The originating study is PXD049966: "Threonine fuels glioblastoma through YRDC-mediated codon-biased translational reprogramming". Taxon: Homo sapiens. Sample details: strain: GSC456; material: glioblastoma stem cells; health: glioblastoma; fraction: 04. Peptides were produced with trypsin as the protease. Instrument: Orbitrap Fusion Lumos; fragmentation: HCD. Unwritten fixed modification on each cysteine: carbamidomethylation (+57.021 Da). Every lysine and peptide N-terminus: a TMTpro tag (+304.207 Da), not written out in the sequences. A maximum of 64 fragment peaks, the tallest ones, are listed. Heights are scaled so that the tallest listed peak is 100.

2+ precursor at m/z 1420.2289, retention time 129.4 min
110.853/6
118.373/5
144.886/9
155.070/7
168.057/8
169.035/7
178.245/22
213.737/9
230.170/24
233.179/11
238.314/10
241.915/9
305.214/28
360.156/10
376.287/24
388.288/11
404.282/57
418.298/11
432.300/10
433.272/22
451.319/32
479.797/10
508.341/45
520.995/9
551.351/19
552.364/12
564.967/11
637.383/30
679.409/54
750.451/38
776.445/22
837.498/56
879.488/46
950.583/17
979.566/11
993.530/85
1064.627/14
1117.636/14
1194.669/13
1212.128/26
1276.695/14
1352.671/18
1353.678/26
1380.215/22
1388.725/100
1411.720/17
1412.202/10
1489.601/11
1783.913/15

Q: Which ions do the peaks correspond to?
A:
mz,ion
305.214,whole tag
360.156,int(PFD)
376.287,a1
404.282,b1
451.319,y1
508.341,y2
551.351,b2
637.383,y3
679.409,b3
750.451,b4
837.498,y5
879.488,b5
950.583,y6
993.530,b6
1064.627,y7
1352.671,b9
1353.678,b9 M+1
1411.720,prec-NH3^2+

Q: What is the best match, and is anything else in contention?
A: VFQAENPFDFM(ox)ENISLEGK, very high, 99%

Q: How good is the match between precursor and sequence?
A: Computed m/z 1420.2270, giving +1.3 ppm error.

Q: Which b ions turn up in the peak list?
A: b1, b2, b3, b4, b5, b6 and b9.

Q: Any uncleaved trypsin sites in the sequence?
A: No missed cleavages.

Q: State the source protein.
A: Ribonucleoside-diphosphate reductase subunit M2 B (RRM2B, Q7LG56), residues 302 to 320.